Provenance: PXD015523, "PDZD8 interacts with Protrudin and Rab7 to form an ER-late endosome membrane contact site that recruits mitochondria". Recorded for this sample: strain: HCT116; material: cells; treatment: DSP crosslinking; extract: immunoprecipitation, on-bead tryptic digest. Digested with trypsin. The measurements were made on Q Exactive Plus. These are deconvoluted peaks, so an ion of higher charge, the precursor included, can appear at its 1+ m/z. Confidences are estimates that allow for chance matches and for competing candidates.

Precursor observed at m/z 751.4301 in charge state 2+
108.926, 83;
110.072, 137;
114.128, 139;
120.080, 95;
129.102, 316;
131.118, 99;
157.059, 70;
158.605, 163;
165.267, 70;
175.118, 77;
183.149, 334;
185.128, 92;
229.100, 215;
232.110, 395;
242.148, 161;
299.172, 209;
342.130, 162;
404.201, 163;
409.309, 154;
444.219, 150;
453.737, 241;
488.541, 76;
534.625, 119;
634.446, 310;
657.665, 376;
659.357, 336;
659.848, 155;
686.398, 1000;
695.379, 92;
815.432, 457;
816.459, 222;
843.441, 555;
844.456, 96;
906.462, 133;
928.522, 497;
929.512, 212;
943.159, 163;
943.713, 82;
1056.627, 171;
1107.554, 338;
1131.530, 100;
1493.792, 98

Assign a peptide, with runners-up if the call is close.
1) IANFKIEPPGLFR (prob. 99%)

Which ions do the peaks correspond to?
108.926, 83 [?];
110.072, 137 [?];
114.128, 139 [?];
120.080, 95 [immonium F];
129.102, 316 [?];
131.118, 99 [?];
157.059, 70 [?];
158.605, 163 [?];
165.267, 70 [?];
175.118, 77 [y1];
183.149, 334 [?];
185.128, 92 [b2];
229.100, 215 [?];
232.110, 395 [?];
242.148, 161 [?];
299.172, 209 [b3];
342.130, 162 [?];
404.201, 163 [?];
409.309, 154 [?];
444.219, 150 [?];
453.737, 241 [?];
488.541, 76 [?];
534.625, 119 [?];
634.446, 310 [?];
657.665, 376 [?];
659.357, 336 [y11^2];
659.848, 155 [?];
686.398, 1000 [y6];
695.379, 92 [?];
815.432, 457 [y7];
816.459, 222 [b7];
843.441, 555 [?];
844.456, 96 [?];
906.462, 133 [?];
928.522, 497 [y8];
929.512, 212 [?];
943.159, 163 [?];
943.713, 82 [?];
1056.627, 171 [y9];
1107.554, 338 [?];
1131.530, 100 [?];
1493.792, 98 [?]

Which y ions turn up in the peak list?
y1, y6, y7, y8, y9 and y11.

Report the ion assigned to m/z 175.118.
The ion y1 accounts for m/z 175.118: the last residue (R), charge 1+.

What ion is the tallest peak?
m/z 686.398 is assigned as y6, that is, the last 6 residues (PPGLFR), charge 1+.

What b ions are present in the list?
b2, b3 and b7.